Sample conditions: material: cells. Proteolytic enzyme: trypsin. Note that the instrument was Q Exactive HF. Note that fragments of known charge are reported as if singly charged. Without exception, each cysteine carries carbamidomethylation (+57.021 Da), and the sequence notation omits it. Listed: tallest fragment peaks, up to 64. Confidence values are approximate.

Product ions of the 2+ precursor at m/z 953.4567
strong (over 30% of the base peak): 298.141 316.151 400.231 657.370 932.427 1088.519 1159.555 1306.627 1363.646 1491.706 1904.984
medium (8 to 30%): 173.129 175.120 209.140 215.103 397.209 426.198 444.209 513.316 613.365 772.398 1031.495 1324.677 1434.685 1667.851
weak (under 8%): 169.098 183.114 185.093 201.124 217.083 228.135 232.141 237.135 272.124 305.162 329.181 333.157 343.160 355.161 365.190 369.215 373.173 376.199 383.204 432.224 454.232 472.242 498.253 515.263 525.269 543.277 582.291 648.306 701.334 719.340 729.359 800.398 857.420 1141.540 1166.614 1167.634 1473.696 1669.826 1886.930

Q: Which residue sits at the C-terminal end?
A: R, that is, arginine.

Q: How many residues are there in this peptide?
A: The peptide has 20 residues.

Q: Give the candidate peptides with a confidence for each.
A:
#1 VDTVGAGFAGVCDGSLPAGR, probability 99%

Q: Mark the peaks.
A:
  169.10 int PA
  173.13 int TV-CO
  175.12 y1
  183.11 int TV-H2O
  201.12 int TV
  215.10 b2
  217.08 int DT
  228.14 int VGA
  232.14 y2
  298.14 b3-H2O
  316.15 b3
  329.18 int TVGA
  333.16 int GAGF
  369.22 int SLPA
  373.17 int DTVG
  383.20 y4-NH3
  397.21 b4-H2O
  400.23 y4
  454.23 b5-H2O
  472.24 b5
  513.32 y5
  525.27 b6-H2O
  543.28 b6
  582.29 b7-H2O
  657.37 y7
  729.36 b8-H2O
  772.40 y8
  800.40 b9-H2O
  857.42 b10-H2O
  932.43 y9
  1031.50 y10
  1088.52 y11
  1141.54 y12-H2O
  1159.56 y12
  1306.63 y13
  1363.65 y14
  1434.69 y15
  1473.70 y16-H2O
  1491.71 y16

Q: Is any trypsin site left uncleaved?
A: Zero missed sites.